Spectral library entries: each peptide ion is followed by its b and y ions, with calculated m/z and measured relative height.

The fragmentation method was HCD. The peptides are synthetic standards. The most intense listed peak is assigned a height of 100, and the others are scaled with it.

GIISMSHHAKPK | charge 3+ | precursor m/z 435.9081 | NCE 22
568.306:100% = y10++ | 511.764:57% = y9++ |
171.113:11% = b2 | 468.248:9% = y8++ |
244.166:5% = y2 | 284.197:3% = b3 |
432.213:2% = b8++ | 402.727:2% = y7++ |
589.301:2% = b6 | 147.113:2% = y1 |
531.779:1% = b10++ | 371.229:1% = b4 |
443.298:1% = y4 | 359.211:1% = y6++ |
372.261:1% = y3

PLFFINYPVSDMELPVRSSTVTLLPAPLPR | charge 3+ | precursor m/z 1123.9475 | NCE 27
1238.186:100% = y23++ | 358.213:69% = b3 |
505.281:67% = b4 | 211.144:59% = b2 |
1376.739:40% = y25++ | 618.365:40% = b5 |
895.471:35% = b7 | 1319.717:25% = y24++ |
732.408:24% = b6 | 852.512:17% = y16++ |
1140.125:14% = y21++ | 1433.281:13% = y26++ |
1039.096:13% = y19++ | 650.398:13% = y6 |
909.054:12% = y17++ | 1506.815:6% = y27++ |
1096.609:4% = y20++ | 763.482:4% = y7 |
175.119:3% = y1 | 1580.349:3% = y28++ |
1091.592:2% = b9 | 977.614:2% = y9 |
482.309:2% = y4 | 754.451:2% = y14++ |
973.575:2% = y18++ | 1360.722:2% = b24++ |
272.172:2% = y2 | 1247.638:2% = b22++ |
992.524:1% = b8 | 1293.651:1% = b11 |
553.346:1% = y5 | 876.567:1% = y8

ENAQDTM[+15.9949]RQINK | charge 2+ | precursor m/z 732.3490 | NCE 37
261.156:100% = y2 | 244.093:93% = b2 |
315.130:48% = b3 | 147.113:41% = y1 |
1021.510:26% = y8 | 906.483:21% = y7 |
658.399:18% = y5 | 374.240:16% = y3 |
1090.458:11% = b9 | 1149.568:10% = y9 |
610.806:10% = y10++ | 502.298:8% = y4 |
962.400:7% = b8 | 1203.542:7% = b10 |
805.435:6% = y6 | 453.745:6% = y7++ |
667.828:6% = y11++ | 575.288:6% = y9++ |
481.703:4% = b8++ | 443.188:4% = b4 |
1317.585:2% = b11 | 659.296:1% = b11++

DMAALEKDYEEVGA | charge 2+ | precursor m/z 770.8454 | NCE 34
318.112:100% = b3 | 247.075:84% = b2 |
389.149:70% = b4 | 147.076:52% = y2 |
246.145:28% = y3 | 874.398:28% = b8 |
1166.503:26% = b10 | 502.233:23% = b5 |
1295.546:20% = b11 | 1037.461:20% = b9 |
631.276:15% = b6 | 910.415:5% = y8 |
1152.542:3% = y10 | 648.277:3% = b11++ |
1039.458:3% = y9

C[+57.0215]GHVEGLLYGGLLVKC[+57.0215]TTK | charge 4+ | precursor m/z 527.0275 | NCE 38
753.335:100% = b7 | 640.251:95% = b6 |
538.810:95% = y10++ | 736.402:81% = y6 |
637.334:80% = y5 | 355.118:77% = b3 |
147.113:63% = y1 | 849.486:54% = y7 |
509.239:51% = y4 | 620.342:49% = y11++ |
248.160:42% = y2 | 866.419:31% = b8 |
454.187:23% = b4 | 1076.613:21% = y10 |
583.229:20% = b5 | 349.208:17% = y3 |
510.300:16% = y9++ | 368.705:7% = y6++ |
676.884:5% = y12++ | 320.629:5% = b6++ |
1019.592:4% = y9

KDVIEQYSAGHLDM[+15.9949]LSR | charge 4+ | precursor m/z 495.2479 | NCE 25
551.769:100% = y10++ | 633.301:55% = y11++ |
508.253:30% = y9++ | 456.282:26% = b4 |
713.383:25% = b6 | 585.324:24% = b5 |
472.735:18% = y8++ | 343.198:14% = b3 |
444.224:8% = y7++ | 697.330:7% = y12++ |
422.536:6% = y11+++ | 750.381:6% = y6 |
368.182:6% = y10+++ | 578.954:6% = y15+++ |
522.270:6% = y4 | 244.129:5% = b2 |
637.297:5% = y5 | 876.446:5% = b7 |
175.119:4% = y1 | 293.166:4% = b5++ |
465.222:3% = y12+++ | 482.243:2% = b8++ |
375.235:2% = y3

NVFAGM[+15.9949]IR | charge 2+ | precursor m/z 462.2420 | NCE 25
710.365:100% = y6 | 214.119:31% = b2 |
563.297:27% = y5 | 492.260:15% = y4 |
361.187:9% = b3 | 355.686:7% = y6++ |
175.119:1% = y1 | 405.221:1% = y7++ |
432.224:1% = b4 | 288.203:1% = y2 |
809.434:1% = y7 | 435.238:1% = y3

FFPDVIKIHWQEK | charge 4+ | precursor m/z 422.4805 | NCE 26
464.926:100% = y11+++ | 648.359:37% = y10++ |
590.846:15% = y9++ | 513.949:14% = y12+++ |
590.293:11% = y4 | 484.769:10% = y7++ |
696.885:10% = y11++ | 147.113:9% = y1 |
295.144:7% = b2 | 727.352:6% = y5 |
968.531:5% = y7 | 541.311:4% = y8++ |
840.436:4% = y6 | 364.180:3% = y5++

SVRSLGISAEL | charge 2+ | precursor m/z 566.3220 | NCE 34
871.500:100% = b9 | 713.430:62% = b7 |
1000.542:59% = b10 | 800.462:49% = b8 |
132.102:47% = y1 | 600.346:37% = b6 |
400.735:15% = b8++ | 543.325:12% = b5 |
261.145:11% = y2 | 357.219:6% = b7++ |
436.253:5% = b9++ | 945.536:5% = y9

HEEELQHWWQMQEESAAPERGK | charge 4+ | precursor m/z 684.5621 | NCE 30
586.331:100% = y5 | 702.310:65% = b10++ |
657.368:38% = y6 | 815.437:34% = y8 |
638.278:32% = b5 | 638.281:32% = b9++ |
293.669:30% = y5++ | 728.405:23% = y7 |
767.830:18% = b11++ | 545.241:18% = b8++ |
267.109:17% = b2 | 452.201:15% = b7++ |
766.337:14% = b6 | 831.860:14% = b12++ |
147.113:13% = y1 | 896.381:12% = b13++ |
944.480:12% = y9 | 903.396:11% = b7 |
329.188:11% = y6++ | 1073.522:8% = y10 |
360.235:7% = y3 | 489.278:7% = y4 |
1089.475:7% = b8 | 525.194:6% = b4 |
1275.554:5% = b9 | 408.222:5% = y8++ |
960.902:4% = b14++ | 823.883:3% = y14++ |
597.923:3% = b13+++ | 396.151:2% = b3 |
204.134:2% = y2

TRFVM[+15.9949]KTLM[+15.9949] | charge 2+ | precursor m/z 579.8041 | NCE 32
166.053:100% = y1 | 279.137:47% = y2 |
779.423:34% = b6 | 440.739:29% = b7++ |
651.328:27% = b5 | 504.293:21% = b4 |
497.281:20% = b8++ | 880.471:18% = b7 |
993.555:11% = b8 | 258.156:10% = b2 |
380.185:10% = y3 | 508.280:8% = y4 |
405.224:5% = b3 | 390.215:4% = b6++ |
655.315:3% = y5 | 451.230:2% = y7++

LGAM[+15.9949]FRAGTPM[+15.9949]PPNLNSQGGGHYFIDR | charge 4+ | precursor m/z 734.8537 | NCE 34
886.429:100% = y16++ | 591.289:50% = y16+++ |
175.119:39% = y1 | 837.903:33% = y15++ |
921.461:26% = b9 | 713.362:23% = y5 |
1021.485:20% = y9 | 550.298:18% = y4 |
171.113:14% = b2 | 242.150:11% = b3 |
290.146:11% = y2 | 1165.549:10% = b11 |
964.464:10% = y8 | 558.938:10% = y15+++ |
575.275:9% = y10++ | 820.413:9% = b8 |
789.376:9% = y14++ | 583.278:8% = b11++ |
618.791:8% = y11++ | 1236.576:8% = y11 |
403.230:8% = y3 | 1018.514:8% = b10 |
1350.619:7% = y12 | 509.761:7% = b10++ |
850.421:7% = y6 | 425.714:6% = y6++ |
1149.544:6% = y10 | 1463.703:5% = y13 |
692.355:5% = b6 | 907.442:5% = y7 |
482.735:4% = y8++ | 454.225:4% = y7++ |
511.246:4% = y9++ | 732.355:4% = y13++ |
461.234:3% = b9++